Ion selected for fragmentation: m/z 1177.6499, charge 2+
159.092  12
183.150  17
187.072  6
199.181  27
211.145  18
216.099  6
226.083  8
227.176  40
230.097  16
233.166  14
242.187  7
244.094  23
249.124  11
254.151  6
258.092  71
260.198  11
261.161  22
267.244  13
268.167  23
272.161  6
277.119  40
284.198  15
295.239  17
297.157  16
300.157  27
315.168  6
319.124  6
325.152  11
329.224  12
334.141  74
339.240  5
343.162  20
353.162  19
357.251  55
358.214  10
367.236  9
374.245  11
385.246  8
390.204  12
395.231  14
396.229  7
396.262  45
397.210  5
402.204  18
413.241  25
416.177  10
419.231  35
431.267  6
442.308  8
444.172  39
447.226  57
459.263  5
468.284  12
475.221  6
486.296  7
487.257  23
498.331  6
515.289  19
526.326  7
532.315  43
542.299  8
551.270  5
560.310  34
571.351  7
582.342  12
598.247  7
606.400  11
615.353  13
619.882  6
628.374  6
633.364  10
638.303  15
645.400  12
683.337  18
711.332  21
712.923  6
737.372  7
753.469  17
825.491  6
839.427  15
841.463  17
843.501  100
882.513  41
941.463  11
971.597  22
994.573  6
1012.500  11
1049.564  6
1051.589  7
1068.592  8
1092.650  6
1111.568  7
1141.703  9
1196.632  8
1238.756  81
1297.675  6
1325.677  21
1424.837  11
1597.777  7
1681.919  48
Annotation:
  843.501 y7
  1238.756 y11
  334.141 FEG internal
  447.226 LFEG internal
  357.251 y3
  1681.919 y14
  396.262 PGLK internal
  532.315 a5
  227.176 b2
  444.172 PC(cam)W internal
  560.310 b5
  300.157 EGI internal
  199.181 a2
  268.167 GIP internal
  487.257 PLFE internal
  971.597 y8
  711.332 PC(cam)WPGL internal
  841.463 y14(2+)
  615.353 y5-H2O
  390.204 LFE internal
  468.284 y4-H2O
  159.092 imm. W
  1424.837 y12
  374.245 b3
  606.400 PGLKPL internal
  260.198 y2
  358.214 PLF internal
  633.364 y5
  1141.703 y10
  542.299 b5-H2O
  486.296 y4
  598.247 PC(cam)WPG internal
  242.187 y2-H2O
  571.351 y10(2+)
  825.491 y7-H2O
  712.923 y12(2+)
  619.882 y11(2+)
  339.240 y3-H2O
  397.210 EGIP internal
What it could be: {"ILFEGIPC(cam)WPGLKPLFEPLK": "99%"}
PTMs: carbamidomethylation on C8
Chemical formula: C116H176N24O26S
Monoisotopic mass: 2353.2908 Da
Error: -2.4 ppm
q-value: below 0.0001
Protein: R-phenyllactate dehydratase, medium subunit (fldB, D5RC20)
Protein positions: 274-293
Observed mass: 2353.285 Da

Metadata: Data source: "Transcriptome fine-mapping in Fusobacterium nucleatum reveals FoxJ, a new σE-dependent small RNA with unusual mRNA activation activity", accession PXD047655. The sample was sourced from Fusobacterium nucleatum subsp. nucleatum ATCC 23726. Conditions of this sample: strain: ATCC 23726; material: cells; genome: NZ_CP028109.1. Digestion protease: trypsin. Acquisition: HCD on Orbitrap Fusion.